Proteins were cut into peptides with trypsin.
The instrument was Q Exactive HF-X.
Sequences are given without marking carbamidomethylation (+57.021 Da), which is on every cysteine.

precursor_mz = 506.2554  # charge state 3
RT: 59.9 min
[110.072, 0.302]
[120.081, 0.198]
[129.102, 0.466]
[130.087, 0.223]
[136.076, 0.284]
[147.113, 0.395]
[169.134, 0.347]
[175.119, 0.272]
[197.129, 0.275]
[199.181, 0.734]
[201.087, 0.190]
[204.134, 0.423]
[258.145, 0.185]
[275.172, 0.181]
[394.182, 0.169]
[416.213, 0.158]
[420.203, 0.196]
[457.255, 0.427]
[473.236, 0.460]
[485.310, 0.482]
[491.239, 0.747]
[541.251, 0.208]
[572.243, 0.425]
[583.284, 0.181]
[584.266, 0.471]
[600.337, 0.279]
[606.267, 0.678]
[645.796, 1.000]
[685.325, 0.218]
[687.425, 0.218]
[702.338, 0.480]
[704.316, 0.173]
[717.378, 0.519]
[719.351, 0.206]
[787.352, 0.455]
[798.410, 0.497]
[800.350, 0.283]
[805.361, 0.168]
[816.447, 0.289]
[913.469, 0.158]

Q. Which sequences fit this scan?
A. LIGRENDLDAMNR [high]

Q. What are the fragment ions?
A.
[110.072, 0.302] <n/a>
[120.081, 0.198] <n/a>
[129.102, 0.466] <n/a>
[130.087, 0.223] <n/a>
[136.076, 0.284] <n/a>
[147.113, 0.395] <n/a>
[169.134, 0.347] <n/a>
[175.119, 0.272] <y1>
[197.129, 0.275] <n/a>
[199.181, 0.734] <a2>
[201.087, 0.190] <n/a>
[204.134, 0.423] <n/a>
[258.145, 0.185] <n/a>
[275.172, 0.181] <n/a>
[394.182, 0.169] <n/a>
[416.213, 0.158] <n/a>
[420.203, 0.196] <y3>
[457.255, 0.427] <n/a>
[473.236, 0.460] <n/a>
[485.310, 0.482] <n/a>
[491.239, 0.747] <y4>
[541.251, 0.208] <n/a>
[572.243, 0.425] <n/a>
[583.284, 0.181] <n/a>
[584.266, 0.471] <n/a>
[600.337, 0.279] <n/a>
[606.267, 0.678] <y5>
[645.796, 1.000] <y11++>
[685.325, 0.218] <n/a>
[687.425, 0.218] <n/a>
[702.338, 0.480] <y12++>
[704.316, 0.173] <n/a>
[717.378, 0.519] <n/a>
[719.351, 0.206] <y6>
[787.352, 0.455] <n/a>
[798.410, 0.497] <b7>
[800.350, 0.283] <n/a>
[805.361, 0.168] <n/a>
[816.447, 0.289] <n/a>
[913.469, 0.158] <n/a>

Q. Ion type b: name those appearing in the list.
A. b7.

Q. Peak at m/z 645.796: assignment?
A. m/z 645.796 corresponds to y11++, i.e. the last 11 residues (GRENDLDAMNR), charge 2+.

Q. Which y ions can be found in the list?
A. y1, y3, y4, y5, y6, y11 and y12.

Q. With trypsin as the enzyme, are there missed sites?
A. 1, on the C-terminal side of R4.